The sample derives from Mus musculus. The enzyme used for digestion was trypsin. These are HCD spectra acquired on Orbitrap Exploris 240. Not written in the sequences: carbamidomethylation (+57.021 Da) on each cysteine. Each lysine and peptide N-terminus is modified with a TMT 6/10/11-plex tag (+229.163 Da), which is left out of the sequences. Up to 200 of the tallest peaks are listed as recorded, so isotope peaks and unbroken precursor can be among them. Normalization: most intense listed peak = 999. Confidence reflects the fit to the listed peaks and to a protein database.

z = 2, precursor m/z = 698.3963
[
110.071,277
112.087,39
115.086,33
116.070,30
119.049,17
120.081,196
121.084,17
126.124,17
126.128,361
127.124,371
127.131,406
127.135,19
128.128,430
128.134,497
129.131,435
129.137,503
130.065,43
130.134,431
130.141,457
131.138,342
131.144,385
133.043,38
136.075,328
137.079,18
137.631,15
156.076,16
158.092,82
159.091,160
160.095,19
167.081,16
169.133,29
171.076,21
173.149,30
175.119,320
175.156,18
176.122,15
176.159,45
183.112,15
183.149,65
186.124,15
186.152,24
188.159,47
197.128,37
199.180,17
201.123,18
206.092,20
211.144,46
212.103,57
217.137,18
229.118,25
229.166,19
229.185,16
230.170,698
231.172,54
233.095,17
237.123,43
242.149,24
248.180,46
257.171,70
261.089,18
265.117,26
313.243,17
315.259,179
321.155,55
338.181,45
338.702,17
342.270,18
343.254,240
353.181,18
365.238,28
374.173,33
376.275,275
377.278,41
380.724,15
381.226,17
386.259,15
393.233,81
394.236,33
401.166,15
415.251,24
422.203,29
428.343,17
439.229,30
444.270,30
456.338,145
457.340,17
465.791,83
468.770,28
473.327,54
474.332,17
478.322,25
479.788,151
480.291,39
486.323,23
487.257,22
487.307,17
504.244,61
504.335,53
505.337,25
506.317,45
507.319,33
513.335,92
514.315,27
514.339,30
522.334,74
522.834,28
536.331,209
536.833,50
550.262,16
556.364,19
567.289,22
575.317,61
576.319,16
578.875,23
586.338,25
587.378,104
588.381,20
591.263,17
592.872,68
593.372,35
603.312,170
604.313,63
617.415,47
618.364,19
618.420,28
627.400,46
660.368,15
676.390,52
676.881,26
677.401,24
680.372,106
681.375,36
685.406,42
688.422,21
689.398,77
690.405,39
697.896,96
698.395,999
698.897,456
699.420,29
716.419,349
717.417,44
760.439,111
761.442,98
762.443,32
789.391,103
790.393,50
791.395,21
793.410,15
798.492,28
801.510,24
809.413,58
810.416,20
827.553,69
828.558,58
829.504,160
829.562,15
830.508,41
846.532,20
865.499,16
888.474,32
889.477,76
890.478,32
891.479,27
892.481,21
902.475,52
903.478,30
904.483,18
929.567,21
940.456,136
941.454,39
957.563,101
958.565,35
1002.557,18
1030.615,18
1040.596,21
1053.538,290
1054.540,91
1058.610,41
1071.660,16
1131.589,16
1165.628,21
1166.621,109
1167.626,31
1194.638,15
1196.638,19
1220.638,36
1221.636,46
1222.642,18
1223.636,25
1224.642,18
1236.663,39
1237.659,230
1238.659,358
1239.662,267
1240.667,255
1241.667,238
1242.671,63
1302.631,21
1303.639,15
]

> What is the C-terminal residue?
Arginine [R].

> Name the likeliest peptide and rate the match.
ILMELQTYR 99%

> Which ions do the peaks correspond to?
698.395	parent++
230.170	cleaved tag
129.137	reporter
128.134	reporter
130.141	reporter
698.897	parent++ M+1
129.131	reporter
130.134	reporter
128.128	reporter
127.131	reporter
131.144	reporter
127.124	reporter
126.128	reporter
716.419	b4
131.138	reporter
136.075	Y immonium
175.119	y1
1053.538	y8
343.254	b1
315.259	a1
829.504	b5
456.338	b2
940.456	y7
680.372	y5
587.378	b3
957.563	b6
1054.540	y8 M+1
158.092	y1-NH3
809.413	y6
321.155	y2-NH3
231.172	cleaved tag M+1
338.181	y2
717.417	b4 M+1
830.508	b5 M+1
1058.610	b7
112.087	R-NH3 immonium
941.454	y7 M+1
681.375	y5 M+1
958.565	b6 M+1
374.173	int LME
439.229	y3
422.203	y3-NH3
801.510	a5
487.257	int LMEL
567.289	y4
929.567	a6
688.422	a4
1040.596	b7-H2O
810.416	y6 M+1
588.381	b3 M+1
127.135	reporter
1030.615	a7
137.079	Y immonium M+1
126.124	reporter
428.343	a2
457.340	b2 M+1
550.262	y4-NH3
176.122	y1 M+1

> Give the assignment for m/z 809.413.
The m/z 809.413 peak is y6, meaning the last 6 residues (ELQTYR), charge 1+.

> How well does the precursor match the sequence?
The theoretical value, m/z 698.3970, yields a relative error of -1.0 ppm.

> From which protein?
Pyruvate dehydrogenase E1 component subunit alpha, somatic form, mitochondrial (Pdha1, P35486), residues 280 to 288.